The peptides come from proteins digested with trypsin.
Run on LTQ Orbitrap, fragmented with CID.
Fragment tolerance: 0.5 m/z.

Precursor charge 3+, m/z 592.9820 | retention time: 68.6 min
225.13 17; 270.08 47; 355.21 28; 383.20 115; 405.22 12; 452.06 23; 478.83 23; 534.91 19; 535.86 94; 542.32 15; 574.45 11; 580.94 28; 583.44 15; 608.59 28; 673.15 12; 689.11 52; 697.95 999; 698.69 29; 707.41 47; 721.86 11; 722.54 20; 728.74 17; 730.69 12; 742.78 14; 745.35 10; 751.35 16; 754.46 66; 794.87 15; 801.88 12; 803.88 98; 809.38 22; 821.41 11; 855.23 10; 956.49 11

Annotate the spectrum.
722.54 is y6; 809.38 is y7; 478.83 is y8++; 535.86 is y9++; 697.95 is y12++; 754.46 is y13++; 803.88 is y14++; 270.08 is b3; 383.20 is b4; 608.59 is b6; 707.41 is b7; 355.21 is a4

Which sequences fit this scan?
GIVIPQVNFSGM[Oxidation]ELTR
P(correct): 0.99

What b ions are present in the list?
b3, b4, b6 and b7.

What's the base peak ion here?
What appears at m/z 697.95 is y12++, namely the last 12 residues (PQVNFSGMELTR), charge 2+.

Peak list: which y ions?
y6, y7, y8, y9, y12, y13 and y14.

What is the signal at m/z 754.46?
The peak at m/z 754.46 is y13++: the last 13 residues (IPQVNFSGMELTR), charge 2+.